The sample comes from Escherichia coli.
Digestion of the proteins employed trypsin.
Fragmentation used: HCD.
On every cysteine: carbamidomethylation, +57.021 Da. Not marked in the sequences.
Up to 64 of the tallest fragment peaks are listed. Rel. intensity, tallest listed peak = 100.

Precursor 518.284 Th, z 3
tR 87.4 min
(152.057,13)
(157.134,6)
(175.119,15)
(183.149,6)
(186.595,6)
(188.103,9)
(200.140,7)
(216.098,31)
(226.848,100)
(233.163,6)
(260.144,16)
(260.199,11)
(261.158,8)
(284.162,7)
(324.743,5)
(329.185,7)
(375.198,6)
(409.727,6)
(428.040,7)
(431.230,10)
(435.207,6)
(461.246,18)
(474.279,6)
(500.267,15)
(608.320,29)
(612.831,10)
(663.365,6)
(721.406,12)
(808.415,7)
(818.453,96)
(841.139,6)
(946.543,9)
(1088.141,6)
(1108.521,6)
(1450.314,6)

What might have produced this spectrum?
TNLFMKPIFSQAR
Estimated probability: 99%

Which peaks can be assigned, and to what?
y_1	175.119
y_4	461.246
y_5	608.320
y_6	721.406
y_7	818.453
y_7²⁺	409.727
y_8	946.543
y_10²⁺	612.831
b_2	216.098
b_3	329.185
a_2	188.103
internal LF-CO	233.163
internal MK	260.144
internal LF	261.158

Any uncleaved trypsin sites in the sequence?
No site was missed.

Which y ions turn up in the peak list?
y1, y4, y5, y6, y7, y8 and y10.

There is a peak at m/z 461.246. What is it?
The ion at m/z 461.246 is y_4, corresponding to the last 4 residues (SQAR), charge 1+.